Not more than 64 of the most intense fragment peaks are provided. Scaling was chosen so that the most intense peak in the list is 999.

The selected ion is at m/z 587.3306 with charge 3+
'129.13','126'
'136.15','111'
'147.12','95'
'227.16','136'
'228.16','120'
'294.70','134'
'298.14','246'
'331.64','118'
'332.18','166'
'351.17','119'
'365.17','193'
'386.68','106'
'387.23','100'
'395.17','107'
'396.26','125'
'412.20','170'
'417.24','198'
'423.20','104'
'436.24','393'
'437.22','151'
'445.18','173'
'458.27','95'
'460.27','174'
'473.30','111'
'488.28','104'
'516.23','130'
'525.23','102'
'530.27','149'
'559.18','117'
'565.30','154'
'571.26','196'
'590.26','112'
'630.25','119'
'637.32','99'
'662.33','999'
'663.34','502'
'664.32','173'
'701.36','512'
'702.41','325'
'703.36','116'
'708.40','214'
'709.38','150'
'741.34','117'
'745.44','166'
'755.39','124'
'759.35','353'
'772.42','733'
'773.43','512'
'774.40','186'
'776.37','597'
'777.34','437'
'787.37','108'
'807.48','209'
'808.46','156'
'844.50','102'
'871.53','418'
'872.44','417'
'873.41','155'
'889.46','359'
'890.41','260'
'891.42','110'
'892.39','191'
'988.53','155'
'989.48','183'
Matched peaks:
y1-H2O: 129.13
y1: 147.12
b5^2: 294.70
y6^2: 331.64
b6^2: 351.17
y3: 365.17
b7^2: 386.68
y4: 436.24
y4 M+1: 437.22
y8^2: 445.18
b4: 460.27
y10^2: 530.27
y5: 565.30
b5-NH3: 571.26
y6: 662.33
y6 M+1: 663.34
b6: 701.36
b7-NH3: 755.39
y7-NH3: 759.35
b7: 772.42
y7: 776.37
b15^2 or y15-H2O^2: 807.48
b8: 871.53
y8: 889.46
y8 M+1: 890.41
y9: 988.53
Peptide candidates:
* KM[+15.9949]LAQLAVLNPEAFAK - high
Modifications: oxidation on M2
Calculated mass: 1758.9702 Da
Cleavages seen: 11 of 15
From protein: Large ribosomal subunit protein bL20 (rplT, Q114D6)
Species: Trichodesmium erythraeum
Precursor neutral mass: 1758.970 Da
Order not shown by the fragments: K1-A4, F14-A15

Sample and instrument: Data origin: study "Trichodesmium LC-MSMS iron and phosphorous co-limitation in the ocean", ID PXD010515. Organism of origin: Trichodesmium erythraeum IMS101. Sample details: strain: IMS101. Digestion was done with trypsin. The mass spectrometer used for acquisition was Orbitrap Fusion. Fragment masses are of low resolution, good to about 0.5 m/z.